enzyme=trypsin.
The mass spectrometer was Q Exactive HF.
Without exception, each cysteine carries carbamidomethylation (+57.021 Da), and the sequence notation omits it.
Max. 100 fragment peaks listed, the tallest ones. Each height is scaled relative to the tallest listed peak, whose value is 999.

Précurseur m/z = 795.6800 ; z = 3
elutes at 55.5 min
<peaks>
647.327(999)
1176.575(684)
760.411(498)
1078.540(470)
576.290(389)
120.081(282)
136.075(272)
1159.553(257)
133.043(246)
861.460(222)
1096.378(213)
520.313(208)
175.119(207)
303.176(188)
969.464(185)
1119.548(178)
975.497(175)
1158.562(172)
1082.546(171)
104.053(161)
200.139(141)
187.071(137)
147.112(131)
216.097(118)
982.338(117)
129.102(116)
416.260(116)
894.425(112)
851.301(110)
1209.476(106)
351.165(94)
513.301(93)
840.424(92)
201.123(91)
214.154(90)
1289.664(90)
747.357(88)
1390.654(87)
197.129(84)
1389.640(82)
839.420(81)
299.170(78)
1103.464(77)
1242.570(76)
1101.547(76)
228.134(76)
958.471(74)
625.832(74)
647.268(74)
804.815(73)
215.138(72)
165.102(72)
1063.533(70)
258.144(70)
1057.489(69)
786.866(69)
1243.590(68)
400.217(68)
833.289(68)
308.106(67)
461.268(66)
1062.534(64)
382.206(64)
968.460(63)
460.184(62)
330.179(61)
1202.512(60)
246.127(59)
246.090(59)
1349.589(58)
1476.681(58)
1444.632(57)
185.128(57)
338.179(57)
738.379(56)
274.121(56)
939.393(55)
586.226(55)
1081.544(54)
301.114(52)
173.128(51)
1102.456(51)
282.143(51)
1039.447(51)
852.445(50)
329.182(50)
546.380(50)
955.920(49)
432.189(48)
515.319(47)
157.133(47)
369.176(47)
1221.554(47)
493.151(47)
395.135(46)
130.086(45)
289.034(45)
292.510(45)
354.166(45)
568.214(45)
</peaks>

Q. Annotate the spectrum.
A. [(175.119, "y1 +R"), (303.176, "y2 +Q"), (416.260, "y3 +I"), (576.290, "y4 +C"), (647.327, "y5 +A"), (760.411, "y6 +L"), (861.460, "y7 +T"), (975.497, "y8 +N"), (1062.534, "y9 +S"), (1119.548, "y10 +G"), (1176.575, "y11 +G"), (1289.664, "y12 +I"), (187.071, "b2 +EG"), (460.184, "b4 +IC"), (982.338, "b9"), (1096.378, "b10 +N"), (1209.476, "b11 +I"), (958.471, "y8-NH3"), (1101.547, "y10-H2O"), (1158.562, "y11-H2O"), (1159.553, "y11-NH3"), (282.143, "b3-H2O"), (586.226, "b6-H2O"), (432.189, "a4"), (157.133, "int LA-CO"), (185.128, "int LA"), (197.129, "int TL-H2O"), (200.139, "int NI-CO"), (215.138, "int TL"), (216.097, "int NT"), (228.134, "int NI"), (246.127, "int IC-CO"), (274.121, "int IC"), (329.182, "int NTL"), (400.217, "int NTLA"), (493.151, "int CAM[Oxidation]N"), (104.053, "immonium M"), (133.043, "immonium C(cam)"), (1063.533, "y9 isotope")]

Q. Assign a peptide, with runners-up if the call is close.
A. EGICGSCAM[Oxidation]NIGGSNTLACIQR
Match confidence: 90%

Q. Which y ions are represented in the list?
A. y1, y2, y3, y4, y5, y6, y7, y8, y9, y10, y11 and y12.

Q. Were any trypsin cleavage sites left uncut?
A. Zero.

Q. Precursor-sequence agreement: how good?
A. theoretical_mz=795.6853; error=-6.7 ppm.